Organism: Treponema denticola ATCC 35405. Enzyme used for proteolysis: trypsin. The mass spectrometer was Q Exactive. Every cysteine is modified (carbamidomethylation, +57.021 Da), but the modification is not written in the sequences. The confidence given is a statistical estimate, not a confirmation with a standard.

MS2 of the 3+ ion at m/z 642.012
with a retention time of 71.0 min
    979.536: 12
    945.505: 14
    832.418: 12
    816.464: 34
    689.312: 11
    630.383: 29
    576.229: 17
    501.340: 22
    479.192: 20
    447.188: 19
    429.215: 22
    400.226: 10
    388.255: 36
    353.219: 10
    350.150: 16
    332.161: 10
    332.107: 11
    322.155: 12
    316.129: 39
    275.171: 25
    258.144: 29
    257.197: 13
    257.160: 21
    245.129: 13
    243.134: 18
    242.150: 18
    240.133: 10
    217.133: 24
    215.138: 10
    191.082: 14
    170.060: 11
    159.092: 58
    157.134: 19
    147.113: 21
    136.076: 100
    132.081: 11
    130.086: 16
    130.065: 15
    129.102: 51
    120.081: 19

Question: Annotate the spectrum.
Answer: y1 +K (147.113) | y2 +Q (275.171) | y3 +L (388.255) | y4 +I (501.340) | y5 +E (630.383) | y6 +W (816.464) | b2 +KK (257.197) | b2²⁺ (129.102) | b7 (832.418) | b8 +L (945.505) | y1-NH3 (130.086) | y2-H2O (257.160) | y2-NH3 (258.144) | y6-NH3²⁺ (400.226) | int. EL-CO (215.138) | int. PF-CO (217.133) | int. LQ (242.150) | int. EL (243.134) | int. PF (245.129) | int. WE (316.129) | int. YW-CO (322.155) | int. SDE (332.107) | int. PFS (332.161) | int. YW (350.150) | int. WEI (429.215) | int. PFSD (447.188) | int. YWE (479.192) | int. PFSDE (576.229) | int. PFSDEL (689.312) | immonium F (120.081) | immonium Y (136.076) | immonium W (159.092)

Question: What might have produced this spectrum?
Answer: KKPFSDELYWEILQK (prob. 99%)

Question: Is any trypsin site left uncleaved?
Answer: No cut occurred after K1, so the count is 1.

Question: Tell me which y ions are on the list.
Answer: y1, y2, y3, y4, y5 and y6.

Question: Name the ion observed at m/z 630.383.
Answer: The ion at m/z 630.383 is y5, corresponding to the last 5 residues (EILQK), charge 1+.

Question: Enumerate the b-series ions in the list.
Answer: b2, b7 and b8.